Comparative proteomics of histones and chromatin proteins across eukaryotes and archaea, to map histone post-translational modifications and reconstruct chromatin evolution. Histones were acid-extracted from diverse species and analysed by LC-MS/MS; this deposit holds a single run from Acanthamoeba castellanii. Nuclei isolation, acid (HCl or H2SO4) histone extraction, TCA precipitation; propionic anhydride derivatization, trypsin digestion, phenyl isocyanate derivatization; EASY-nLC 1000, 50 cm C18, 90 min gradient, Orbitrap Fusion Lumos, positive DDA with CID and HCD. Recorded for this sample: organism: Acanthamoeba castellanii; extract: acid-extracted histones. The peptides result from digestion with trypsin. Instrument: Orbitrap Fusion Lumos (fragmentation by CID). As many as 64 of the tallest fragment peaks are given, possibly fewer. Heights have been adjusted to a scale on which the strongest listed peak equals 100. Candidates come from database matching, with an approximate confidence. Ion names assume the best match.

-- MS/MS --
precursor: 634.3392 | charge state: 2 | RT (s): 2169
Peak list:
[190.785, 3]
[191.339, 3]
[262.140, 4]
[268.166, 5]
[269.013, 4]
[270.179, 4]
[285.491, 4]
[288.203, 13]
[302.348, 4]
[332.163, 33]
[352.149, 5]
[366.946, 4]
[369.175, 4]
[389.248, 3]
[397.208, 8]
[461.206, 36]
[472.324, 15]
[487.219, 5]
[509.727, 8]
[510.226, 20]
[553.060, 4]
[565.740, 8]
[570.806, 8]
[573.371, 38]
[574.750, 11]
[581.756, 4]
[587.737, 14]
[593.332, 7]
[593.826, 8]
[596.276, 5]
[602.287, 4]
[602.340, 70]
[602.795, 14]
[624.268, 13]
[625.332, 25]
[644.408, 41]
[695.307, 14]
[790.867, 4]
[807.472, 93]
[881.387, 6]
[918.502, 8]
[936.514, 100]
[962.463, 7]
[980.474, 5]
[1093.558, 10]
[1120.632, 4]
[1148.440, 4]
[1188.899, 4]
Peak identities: b2-CH4SO (268.166); y2 (288.203); b2 (332.163); b3-CH4SO (397.208); b3 (461.206); y3 (472.324); y4 (573.371); a4 (596.276); precursor-CH4SO++ (602.340); b4 (624.268); precursor-H2O++ (625.332); y5 (644.408); b5 (695.307); y6 (807.472); y7-H2O (918.502); y7 (936.514); b7-H2O (962.463); b7 (980.474); b8 (1093.558); y8 (1120.632)
Possible identities:
- M[Oxidation]K[Propionyl]EYATK[Propionyl]IR (confidence 90%)
Elemental formula: C56H94N14O17S
Theoretical neutral mass: 1266.6642 Da
Precursor mass error: -0.3 ppm
Matched intensity: 76%
Cleavages seen: 8 of 8
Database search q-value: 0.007
Source protein: Uncharacterized protein (NVIE_002430, A0A060HCI6)
Residues: 35-43